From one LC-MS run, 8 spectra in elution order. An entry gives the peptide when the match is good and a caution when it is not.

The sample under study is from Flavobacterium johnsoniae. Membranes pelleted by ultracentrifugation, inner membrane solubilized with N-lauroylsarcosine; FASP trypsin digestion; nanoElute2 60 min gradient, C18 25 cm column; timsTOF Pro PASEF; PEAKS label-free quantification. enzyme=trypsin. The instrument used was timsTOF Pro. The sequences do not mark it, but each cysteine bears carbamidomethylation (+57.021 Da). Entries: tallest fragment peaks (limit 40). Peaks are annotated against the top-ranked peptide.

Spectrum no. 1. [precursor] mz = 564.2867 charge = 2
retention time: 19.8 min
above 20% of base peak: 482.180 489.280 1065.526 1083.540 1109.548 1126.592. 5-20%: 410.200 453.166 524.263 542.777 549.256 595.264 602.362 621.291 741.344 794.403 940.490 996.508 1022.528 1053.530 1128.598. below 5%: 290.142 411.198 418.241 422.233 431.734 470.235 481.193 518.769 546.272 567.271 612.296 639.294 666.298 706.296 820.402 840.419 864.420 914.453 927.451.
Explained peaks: 290.142: y2 | 418.241: y3 | 489.280: y4 | 602.362: y5 | 741.344: y6 | 840.419: y7 | 639.294: b6 | 1022.528: y9-18 | 621.291: b6-18 | 820.402: b8-18 | 411.198: b8-17^2
Best candidate: STVVDIAKDR with an aluminium ion in place of three protons (+23.958 Da) (unlocalised)
Est. probability: 0.90

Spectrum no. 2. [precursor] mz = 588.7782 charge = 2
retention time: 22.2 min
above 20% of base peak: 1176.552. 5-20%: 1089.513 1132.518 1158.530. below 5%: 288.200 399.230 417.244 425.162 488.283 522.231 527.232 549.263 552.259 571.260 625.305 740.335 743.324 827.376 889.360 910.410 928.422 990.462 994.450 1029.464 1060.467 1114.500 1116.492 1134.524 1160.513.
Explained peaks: 288.200: y2 | 417.244: y3 | 488.283: y4 | 990.462: y8 | 425.162: b4 | 889.360: b8 | 399.230: y3-18 | 1060.467: y9-17 | 1176.552: parent
Best candidate: VSTDTYAEIR and a sodium ion in place of a proton (+21.982 Da), position not fixed by the fragments
Est. probability: 0.40

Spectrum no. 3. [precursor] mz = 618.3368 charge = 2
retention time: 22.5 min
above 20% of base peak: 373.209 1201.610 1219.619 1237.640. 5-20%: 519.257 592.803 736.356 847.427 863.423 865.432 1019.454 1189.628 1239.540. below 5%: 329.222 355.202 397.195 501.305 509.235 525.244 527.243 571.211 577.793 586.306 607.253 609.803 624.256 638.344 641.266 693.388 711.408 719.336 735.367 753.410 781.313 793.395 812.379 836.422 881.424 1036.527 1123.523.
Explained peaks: 373.209: y3 | 501.305: y4 | 735.367: b7 | 355.202: y3-18 | 711.408: y6-17
Best candidate: SIGVENLKPEK + a sodium ion in place of a proton (+21.982 Da) (site open)
Est. probability: 0.30

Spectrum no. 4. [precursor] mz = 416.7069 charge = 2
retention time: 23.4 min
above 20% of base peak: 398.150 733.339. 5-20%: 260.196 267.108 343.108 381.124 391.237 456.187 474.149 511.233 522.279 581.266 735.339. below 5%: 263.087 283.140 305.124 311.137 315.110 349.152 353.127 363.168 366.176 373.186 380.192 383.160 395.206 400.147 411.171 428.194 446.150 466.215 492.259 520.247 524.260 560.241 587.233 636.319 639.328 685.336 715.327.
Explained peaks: 260.196: y2 | 391.237: y3 | 522.279: y4 | 636.319: y6 | 733.339: y7 | 311.137: b4 | 715.327: y7-18 | 283.140: a4 | 263.087: int MM | 343.108: int D(-h2o)GGM
Best candidate: VD(-h2o)GGMMLK
Est. probability: 0.90
Modified residues: dehydration on D2; Calculated monoisotopic mass: 831.3983 Da; Error: +1.2 ppm; Bonds covered: 5 of 7; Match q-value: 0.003; From protein: Large ribosomal subunit protein uL22 (rplV, A5FMZ5); Position in protein: 96-103

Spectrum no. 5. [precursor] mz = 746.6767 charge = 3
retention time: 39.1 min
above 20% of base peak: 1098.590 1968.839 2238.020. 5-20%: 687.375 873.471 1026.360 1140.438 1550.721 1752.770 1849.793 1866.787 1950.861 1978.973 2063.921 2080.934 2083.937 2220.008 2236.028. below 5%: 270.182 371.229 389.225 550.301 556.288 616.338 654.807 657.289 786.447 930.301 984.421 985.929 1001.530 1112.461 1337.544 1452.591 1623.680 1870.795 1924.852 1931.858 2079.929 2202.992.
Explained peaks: 616.338: y6 | 687.375: y7 | 786.447: y8 | 873.471: y9 | 1001.530: y11 | 1098.590: y12 | 1752.770: y18 | 1968.839: y20 | 270.182: b3 | 371.229: b4 | 930.301: b9 | 1140.438: b11 | 1452.591: b15 | 1849.793: y19-18 | 1950.861: y20-18 | 2063.921: y21-18 | 1112.461: a11 | 2238.020: parent
Best candidate: GVITDSDGM(ox)PLPGASVAVQGGQK, carrying a calcium ion in place of two protons (+37.947 Da) at an undetermined site
Est. probability: 0.40

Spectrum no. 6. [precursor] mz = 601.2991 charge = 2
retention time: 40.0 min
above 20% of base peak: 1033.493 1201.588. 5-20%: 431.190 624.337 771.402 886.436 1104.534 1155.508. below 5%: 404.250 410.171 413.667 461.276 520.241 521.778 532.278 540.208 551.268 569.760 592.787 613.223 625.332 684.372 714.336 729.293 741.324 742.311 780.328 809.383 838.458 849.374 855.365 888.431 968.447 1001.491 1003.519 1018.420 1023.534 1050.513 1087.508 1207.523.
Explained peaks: 404.250: y4 | 461.276: y5 | 624.337: y6 | 771.402: y7 | 886.436: y8 | 1033.493: y9 | 1104.534: y10 | 431.190: b4 | 741.324: b6 | 855.365: b8 | 968.447: b9 | 1087.508: y10-17 | 780.328: b7-18 | 592.787: parent-17^2 | 1201.588: parent | 410.171: int FDF
Best candidate: PAFDFYGGLSK
Est. probability: 0.99
Modified residues: none; Calculated monoisotopic mass: 1200.5815 Da; Error: +1.8 ppm; Bonds covered: 9 of 10; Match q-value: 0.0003; From protein: Iron complex outermembrane recepter protein (SAMN05444388_10520, A0A1M5NI94); Position in protein: 191-201

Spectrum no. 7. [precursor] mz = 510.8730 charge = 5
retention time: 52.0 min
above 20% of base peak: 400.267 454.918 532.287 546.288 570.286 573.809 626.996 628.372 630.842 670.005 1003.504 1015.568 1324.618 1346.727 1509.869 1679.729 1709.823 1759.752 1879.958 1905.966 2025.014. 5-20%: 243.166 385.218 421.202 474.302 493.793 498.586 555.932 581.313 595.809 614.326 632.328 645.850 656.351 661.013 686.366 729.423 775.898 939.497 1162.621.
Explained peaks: 400.267: y3 | 628.372: y5 | 729.423: y6 | 1709.823: y16 | 385.218: b3 | 532.287: b4 | 1905.966: b18-17
Best candidate: RLDFPVLAAPAVTFGDITEVPKR and a calcium ion in place of two protons (+37.947 Da), position not fixed by the fragments
Est. probability: 0.40

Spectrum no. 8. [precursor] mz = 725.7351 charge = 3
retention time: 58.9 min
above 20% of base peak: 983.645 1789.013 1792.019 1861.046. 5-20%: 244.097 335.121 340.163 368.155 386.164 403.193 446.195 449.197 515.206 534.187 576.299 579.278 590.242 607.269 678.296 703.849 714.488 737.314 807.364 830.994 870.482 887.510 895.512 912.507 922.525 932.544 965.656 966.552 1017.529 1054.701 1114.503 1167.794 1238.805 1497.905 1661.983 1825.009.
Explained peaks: 714.488: y6 | 983.645: y9 | 1054.701: y10 | 1167.794: y11 | 1238.805: y12 | 1497.905: y15 | 830.994: y16^2 | 1789.013: y17 | 244.097: b3 | 386.164: b5 | 368.155: b5-18
Best candidate: DGAAAQYGSDAIAGVINIVLKK at M+1
Est. probability: 0.65
Other contenders: DGAAAQ(deam)YGSDAIAGVINIVLKK 0.25